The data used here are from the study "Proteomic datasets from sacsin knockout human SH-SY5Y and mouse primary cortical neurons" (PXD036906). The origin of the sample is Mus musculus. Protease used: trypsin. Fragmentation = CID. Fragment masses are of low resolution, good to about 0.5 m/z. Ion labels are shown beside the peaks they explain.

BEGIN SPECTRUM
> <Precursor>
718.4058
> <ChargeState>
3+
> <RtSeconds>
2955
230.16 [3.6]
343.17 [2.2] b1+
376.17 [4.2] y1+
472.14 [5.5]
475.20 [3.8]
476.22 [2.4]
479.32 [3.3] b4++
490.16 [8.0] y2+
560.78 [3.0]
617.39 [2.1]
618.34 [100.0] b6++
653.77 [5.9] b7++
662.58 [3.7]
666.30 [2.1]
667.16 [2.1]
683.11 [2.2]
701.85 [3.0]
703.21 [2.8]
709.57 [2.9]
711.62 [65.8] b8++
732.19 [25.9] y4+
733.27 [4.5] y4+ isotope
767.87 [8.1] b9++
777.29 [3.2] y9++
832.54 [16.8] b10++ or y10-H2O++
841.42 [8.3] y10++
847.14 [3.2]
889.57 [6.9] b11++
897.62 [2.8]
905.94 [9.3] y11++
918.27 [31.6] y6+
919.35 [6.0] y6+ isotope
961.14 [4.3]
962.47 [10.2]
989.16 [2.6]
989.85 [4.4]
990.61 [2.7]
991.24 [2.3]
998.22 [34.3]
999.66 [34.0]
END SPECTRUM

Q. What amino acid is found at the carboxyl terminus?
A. The residue is lysine (K).

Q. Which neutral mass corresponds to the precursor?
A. 2152.196 Da; that is (m/z − 1.00728) times 3.

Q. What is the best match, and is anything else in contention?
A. [TMT6plex]-IEQK[TMT6plex]YDADLENK[TMT6plex] (confidence 0.99)

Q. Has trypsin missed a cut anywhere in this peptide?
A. The peptide has 1, after K4.

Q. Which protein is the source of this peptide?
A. Transgelin-3 (Tagln3, Q9R1Q8), residues 18 to 29 (shared; other genes: 1).

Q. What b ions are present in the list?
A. b1, b4, b6, b7, b8, b9 and b11.